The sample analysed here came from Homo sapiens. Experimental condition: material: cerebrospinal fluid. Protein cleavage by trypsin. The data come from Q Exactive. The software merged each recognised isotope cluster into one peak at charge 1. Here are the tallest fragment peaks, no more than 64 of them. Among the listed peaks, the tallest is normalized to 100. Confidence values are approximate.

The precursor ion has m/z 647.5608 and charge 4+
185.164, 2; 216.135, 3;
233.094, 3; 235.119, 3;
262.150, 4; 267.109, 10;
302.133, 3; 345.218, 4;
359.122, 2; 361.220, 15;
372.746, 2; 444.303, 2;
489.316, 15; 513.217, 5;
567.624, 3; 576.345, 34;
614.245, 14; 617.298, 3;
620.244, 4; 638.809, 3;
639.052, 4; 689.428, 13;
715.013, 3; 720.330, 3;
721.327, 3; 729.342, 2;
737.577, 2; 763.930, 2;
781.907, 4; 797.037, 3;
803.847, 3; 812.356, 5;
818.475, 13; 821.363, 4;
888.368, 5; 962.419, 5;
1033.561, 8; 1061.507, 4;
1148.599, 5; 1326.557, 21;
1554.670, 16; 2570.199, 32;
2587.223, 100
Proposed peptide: KANDESNEHSDVIDSQELSKVSR [very high]
PTMs: none | Formula: C104H171N33O44 | Error: -0.6 ppm | Intensity explained: 77% | Taxon: Homo sapiens | Measured neutral mass: 2586.214 Da | Order not fixed by the main ion series: K1-E8, S10-D11, S22-R23
Fragment matches:
m/z 262.150: y2
m/z 361.220: y3
m/z 489.316: y4
m/z 576.345: y5
m/z 689.428: y6
m/z 345.218: y6++
m/z 818.475: y7
m/z 1033.561: y9
m/z 1148.599: y10
m/z 781.907: y14++
m/z 888.368: b8
m/z 513.217: b9++
m/z 614.245: b11++
m/z 1326.557: b12
m/z 720.330: b13++
m/z 1554.670: b14
m/z 821.363: b15++
m/z 812.356: b15-H2O++
m/z 2587.223: precursor
m/z 216.135: internal SK
m/z 267.109: internal EH
m/z 302.133: internal SDV
m/z 359.122: internal NDE